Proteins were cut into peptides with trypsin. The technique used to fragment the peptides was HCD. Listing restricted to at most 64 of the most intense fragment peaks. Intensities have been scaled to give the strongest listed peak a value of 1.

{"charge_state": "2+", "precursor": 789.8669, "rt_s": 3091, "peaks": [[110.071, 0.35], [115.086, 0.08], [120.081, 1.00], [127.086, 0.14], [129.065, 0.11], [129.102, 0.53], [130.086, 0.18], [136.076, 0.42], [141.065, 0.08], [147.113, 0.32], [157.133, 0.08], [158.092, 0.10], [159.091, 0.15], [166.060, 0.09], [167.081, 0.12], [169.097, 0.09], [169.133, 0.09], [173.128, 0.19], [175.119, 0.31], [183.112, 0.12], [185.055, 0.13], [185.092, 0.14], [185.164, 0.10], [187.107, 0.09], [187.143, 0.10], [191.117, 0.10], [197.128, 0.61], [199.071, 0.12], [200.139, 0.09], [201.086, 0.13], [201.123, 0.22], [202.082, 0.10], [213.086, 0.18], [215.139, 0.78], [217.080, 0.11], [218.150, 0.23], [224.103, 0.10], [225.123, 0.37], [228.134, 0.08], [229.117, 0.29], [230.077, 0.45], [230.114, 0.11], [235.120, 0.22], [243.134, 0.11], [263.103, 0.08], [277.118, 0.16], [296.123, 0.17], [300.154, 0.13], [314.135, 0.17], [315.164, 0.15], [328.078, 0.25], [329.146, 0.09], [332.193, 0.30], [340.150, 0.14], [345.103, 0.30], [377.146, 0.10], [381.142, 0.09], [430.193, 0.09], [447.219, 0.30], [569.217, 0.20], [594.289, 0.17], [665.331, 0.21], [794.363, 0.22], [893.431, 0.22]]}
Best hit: ELDNDVVEAFDNAK
Posterior probability: 0.99
Formula: C67H103N17O27
Precursor mass error: -1.1 ppm
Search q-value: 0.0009
Precursor neutral mass: 1577.719 Da
Residues whose order the peaks leave open: E1-L2, D3-V6
Peaks accounted for: immonium F = 120.08 | y1-H2O = 129.10 | y1-NH3 = 130.09 | y1 = 147.11 | y2-H2O = 200.14 | y2-NH3 = 201.12 | a2 = 215.14 | y2 = 218.15 | b2-H2O = 225.12 | b2 = 243.13 | VEA internal = 300.15 | y3-NH3 = 315.16 | NDV internal = 329.15 | y3 = 332.19 | b3-H2O = 340.15 | DND internal = 345.10 | FDN internal = 377.15 | y4-NH3 = 430.19 | y4 = 447.22 | b5-H2O = 569.22 | y5 = 594.29 | y6 = 665.33 | y7 = 794.36 | y8 = 893.43